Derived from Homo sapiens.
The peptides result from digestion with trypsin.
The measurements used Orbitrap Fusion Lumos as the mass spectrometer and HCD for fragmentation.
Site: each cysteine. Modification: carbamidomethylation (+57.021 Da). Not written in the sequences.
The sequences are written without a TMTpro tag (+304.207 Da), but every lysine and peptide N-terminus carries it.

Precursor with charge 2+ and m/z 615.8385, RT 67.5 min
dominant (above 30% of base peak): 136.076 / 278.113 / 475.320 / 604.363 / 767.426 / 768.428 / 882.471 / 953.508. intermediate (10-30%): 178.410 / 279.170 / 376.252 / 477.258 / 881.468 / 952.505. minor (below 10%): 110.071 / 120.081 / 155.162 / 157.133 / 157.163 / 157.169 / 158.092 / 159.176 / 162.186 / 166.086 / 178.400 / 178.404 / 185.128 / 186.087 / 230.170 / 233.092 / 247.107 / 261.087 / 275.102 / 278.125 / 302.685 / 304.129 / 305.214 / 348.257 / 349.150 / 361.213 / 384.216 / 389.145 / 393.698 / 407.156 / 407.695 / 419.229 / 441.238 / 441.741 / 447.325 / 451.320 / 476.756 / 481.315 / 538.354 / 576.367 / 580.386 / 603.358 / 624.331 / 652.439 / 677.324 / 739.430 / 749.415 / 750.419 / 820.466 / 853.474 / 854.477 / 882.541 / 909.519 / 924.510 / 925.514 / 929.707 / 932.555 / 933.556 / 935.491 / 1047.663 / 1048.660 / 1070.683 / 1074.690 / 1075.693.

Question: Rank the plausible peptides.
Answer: AVEYNALF 99%

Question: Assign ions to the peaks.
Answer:
120.081	imm. F
136.076	imm. Y
157.133	int. AL-CO
158.092	int. NA-CO
166.086	y1+
185.128	int. AL
186.087	int. NA
278.113	int. YN
279.170	y2+
305.214	intact tag
348.257	a1+
349.150	int. YNA
376.252	b1+
389.145	int. EYN-H2O
407.156	int. EYN
447.325	a2+
475.320	b2+
576.367	a3+
604.363	b3+
739.430	a4+
749.415	b4-H2O+
767.426	b4+
853.474	a5+
881.468	b5+
924.510	a6+
952.505	b6+

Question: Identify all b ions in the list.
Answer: b1, b2, b3, b4, b5 and b6.

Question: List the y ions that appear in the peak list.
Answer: y1 and y2.